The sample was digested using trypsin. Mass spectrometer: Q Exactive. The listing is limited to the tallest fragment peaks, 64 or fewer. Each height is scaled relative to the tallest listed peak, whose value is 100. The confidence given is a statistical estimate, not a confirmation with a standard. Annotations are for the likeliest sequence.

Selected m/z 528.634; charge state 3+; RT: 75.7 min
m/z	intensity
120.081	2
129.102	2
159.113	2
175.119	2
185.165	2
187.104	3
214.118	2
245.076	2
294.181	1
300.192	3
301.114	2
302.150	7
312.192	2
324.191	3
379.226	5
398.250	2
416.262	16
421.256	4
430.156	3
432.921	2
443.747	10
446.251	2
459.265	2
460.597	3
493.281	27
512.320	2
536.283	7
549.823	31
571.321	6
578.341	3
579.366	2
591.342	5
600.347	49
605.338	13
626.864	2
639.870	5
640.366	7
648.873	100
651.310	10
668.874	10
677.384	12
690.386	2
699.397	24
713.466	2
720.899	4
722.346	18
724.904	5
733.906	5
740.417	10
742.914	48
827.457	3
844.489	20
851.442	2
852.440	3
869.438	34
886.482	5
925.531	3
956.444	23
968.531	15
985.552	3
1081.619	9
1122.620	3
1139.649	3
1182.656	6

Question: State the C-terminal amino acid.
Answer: Arginine, written R.

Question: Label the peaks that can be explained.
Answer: a2 at 159.113 | y1 at 175.119 | int PTL-18 at 294.181 | int PTL at 312.192 | y7(2+) at 379.226 | y12(3+) at 432.921 | y8(2+) at 443.747 | y4 at 459.265 | y9(2+) at 493.281 | y10(2+) at 549.823 | y11-18(2+) at 591.342 | y11(2+) at 600.347 | y12-18(2+) at 639.870 | y12-17(2+) at 640.366 | y12(2+) at 648.873 | y13-18(2+) at 690.386 | y13(2+) at 699.397 | y14-18(2+) at 733.906 | y7-17 at 740.417 | y14(2+) at 742.914 | b8 at 827.457 | y8 at 886.482 | y9-17 at 968.531 | y9 at 985.552 | y10-17 at 1081.619 | y11-17 at 1182.656

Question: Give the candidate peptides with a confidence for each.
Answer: {"VSTPTLVEAARNLGR": "99%"}